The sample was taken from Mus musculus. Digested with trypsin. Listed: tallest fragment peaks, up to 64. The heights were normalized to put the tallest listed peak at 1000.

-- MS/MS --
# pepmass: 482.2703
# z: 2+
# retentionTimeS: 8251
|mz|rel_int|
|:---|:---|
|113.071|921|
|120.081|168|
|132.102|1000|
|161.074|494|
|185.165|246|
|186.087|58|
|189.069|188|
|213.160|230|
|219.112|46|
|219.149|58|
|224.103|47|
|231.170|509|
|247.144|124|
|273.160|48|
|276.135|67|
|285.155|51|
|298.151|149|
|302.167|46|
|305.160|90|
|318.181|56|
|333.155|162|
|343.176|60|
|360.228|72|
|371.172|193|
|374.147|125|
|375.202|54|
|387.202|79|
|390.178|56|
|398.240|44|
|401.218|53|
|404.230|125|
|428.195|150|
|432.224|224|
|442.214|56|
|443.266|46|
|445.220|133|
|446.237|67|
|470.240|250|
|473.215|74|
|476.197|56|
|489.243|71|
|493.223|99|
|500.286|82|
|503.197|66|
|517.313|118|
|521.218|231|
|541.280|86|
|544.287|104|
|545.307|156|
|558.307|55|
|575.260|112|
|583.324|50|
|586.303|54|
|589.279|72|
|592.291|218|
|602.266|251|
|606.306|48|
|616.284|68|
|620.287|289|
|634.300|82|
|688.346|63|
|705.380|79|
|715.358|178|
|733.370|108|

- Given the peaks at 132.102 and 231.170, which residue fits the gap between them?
  Gap of 99.068 observed, consistent with residue mass 99.068 for valine (V).

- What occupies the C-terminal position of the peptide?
  Leucine or isoleucine, i.e. L/I.

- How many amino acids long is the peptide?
  Its length is 10 residues.

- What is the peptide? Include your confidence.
  1. GMGGAFVLVL (0.99)

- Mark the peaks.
  120.081 (imm F) | 132.102 (y1) | 161.074 (a2) | 186.087 (internal GGA) | 189.069 (b2) | 213.160 (y2-H2O) | 231.170 (y2) | 276.135 (internal GAF) | 318.181 (internal AFV) | 333.155 (internal GGAF) | 360.228 (internal FVL) | 374.147 (b5) | 375.202 (internal GAFV) | 493.223 (a6) | 521.218 (b6) | 592.291 (a7) | 620.287 (b7) | 705.380 (a8) | 715.358 (b8-H2O) | 733.370 (b8)

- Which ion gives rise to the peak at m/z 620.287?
  It is b7 at m/z 620.287: the first 7 residues (GMGGAFV), charge 1+.